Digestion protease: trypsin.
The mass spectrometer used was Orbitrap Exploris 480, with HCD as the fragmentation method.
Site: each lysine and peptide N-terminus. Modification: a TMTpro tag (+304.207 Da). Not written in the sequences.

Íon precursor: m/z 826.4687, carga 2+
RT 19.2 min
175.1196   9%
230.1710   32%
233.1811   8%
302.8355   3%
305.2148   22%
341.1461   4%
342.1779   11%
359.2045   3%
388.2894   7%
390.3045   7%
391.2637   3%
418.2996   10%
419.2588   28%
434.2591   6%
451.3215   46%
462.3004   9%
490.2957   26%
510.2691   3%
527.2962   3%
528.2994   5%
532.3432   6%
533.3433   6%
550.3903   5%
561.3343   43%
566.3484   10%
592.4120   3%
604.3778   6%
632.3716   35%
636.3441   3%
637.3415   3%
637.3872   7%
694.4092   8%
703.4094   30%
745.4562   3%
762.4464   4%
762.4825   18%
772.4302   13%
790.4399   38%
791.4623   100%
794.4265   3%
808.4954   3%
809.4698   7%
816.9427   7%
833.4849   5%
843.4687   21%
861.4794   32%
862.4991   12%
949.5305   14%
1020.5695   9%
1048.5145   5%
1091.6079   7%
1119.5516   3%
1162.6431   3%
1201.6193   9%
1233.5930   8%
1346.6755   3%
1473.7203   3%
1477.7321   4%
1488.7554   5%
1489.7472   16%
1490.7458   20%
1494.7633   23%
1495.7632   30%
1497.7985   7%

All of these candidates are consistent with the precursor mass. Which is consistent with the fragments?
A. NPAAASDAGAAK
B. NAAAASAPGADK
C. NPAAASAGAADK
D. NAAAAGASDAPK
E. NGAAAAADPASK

Candidate B: NAAAASAPGADK. Compare the matched b and y ions: 3 for A, 18 for B, 5 for C, 11 for D and 3 for E.

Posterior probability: 0.99
Identified fragments: 305.21 is cleaved tag; 341.15 is int. PGAD; 391.26 is a1; 419.26 is b1; 451.32 is y1; 462.30 is a2; 490.30 is b2; 533.34 is a3; 561.33 is b3; 566.35 is y2; 604.38 is a4; 632.37 is b4; 637.39 is y3; 694.41 is y4; 703.41 is b5; 762.45 is a6; 772.43 is b6-H2O; 790.44 is b6; 791.46 is y5; 833.48 is a7; 843.47 is b7-H2O; 861.48 is b7; 862.50 is y6; 949.53 is y7; 1020.57 is y8; 1091.61 is y9; 1162.64 is y10; 1201.62 is b11